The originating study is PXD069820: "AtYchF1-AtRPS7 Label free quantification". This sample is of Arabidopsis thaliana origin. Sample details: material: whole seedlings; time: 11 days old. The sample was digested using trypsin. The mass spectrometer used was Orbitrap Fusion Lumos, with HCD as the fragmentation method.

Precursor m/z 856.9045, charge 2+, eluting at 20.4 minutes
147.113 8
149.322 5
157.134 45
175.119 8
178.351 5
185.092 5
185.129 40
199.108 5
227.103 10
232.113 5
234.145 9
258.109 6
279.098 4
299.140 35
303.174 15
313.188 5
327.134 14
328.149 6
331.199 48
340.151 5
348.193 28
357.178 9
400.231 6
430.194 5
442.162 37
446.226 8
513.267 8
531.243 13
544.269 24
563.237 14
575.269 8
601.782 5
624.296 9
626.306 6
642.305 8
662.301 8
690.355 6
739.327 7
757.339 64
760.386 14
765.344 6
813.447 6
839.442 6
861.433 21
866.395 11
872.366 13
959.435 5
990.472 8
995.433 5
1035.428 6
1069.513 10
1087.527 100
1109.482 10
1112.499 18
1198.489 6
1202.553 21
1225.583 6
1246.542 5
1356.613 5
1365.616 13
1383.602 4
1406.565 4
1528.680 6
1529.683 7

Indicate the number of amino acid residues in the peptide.
15 residues in total.

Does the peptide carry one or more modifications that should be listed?
Modifications to report: none.

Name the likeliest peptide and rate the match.
AIYYDPETGKEDPSK
Posterior probability: 0.99
Runners-up: -

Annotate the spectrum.
147.11 -> y(1)+ | 234.15 -> y(2)+ | 331.20 -> y(3)+ | 446.23 -> y(4)+ | 575.27 -> y(5)+ | 760.39 -> y(7)+ | 861.43 -> y(8)+ | 990.47 -> y(9)+ | 1087.53 -> y(10)+ | 544.27 -> y(10)++ | 1202.55 -> y(11)+ | 601.78 -> y(11)++ | 1365.62 -> y(12)+ | 1528.68 -> y(13)+ | 185.13 -> b(2)+ | 348.19 -> b(3)+ | 313.19 -> y(3)-H2O+ | 1069.51 -> y(10)-H2O+ | 157.13 -> a(2)+ | 185.09 -> int PS | 199.11 -> int PE-CO | 227.10 -> int PE | 279.10 -> int YD | 299.14 -> int YY-CO | 327.13 -> int YY | 328.15 -> int PET | 430.19 -> int GKED | 442.16 -> int YYD | 513.27 -> int PETGK | 1529.68 -> y(13)+ 13C

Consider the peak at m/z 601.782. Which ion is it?
The ion y(11)++ accounts for m/z 601.782: the last 11 residues (DPETGKEDPSK), charge 2+.

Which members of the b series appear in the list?
b2 and b3.

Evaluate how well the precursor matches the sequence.
The calculated m/z comes out at 856.9043, for an error of +0.2 ppm.

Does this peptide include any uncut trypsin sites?
Yes: after K10 (1 in all).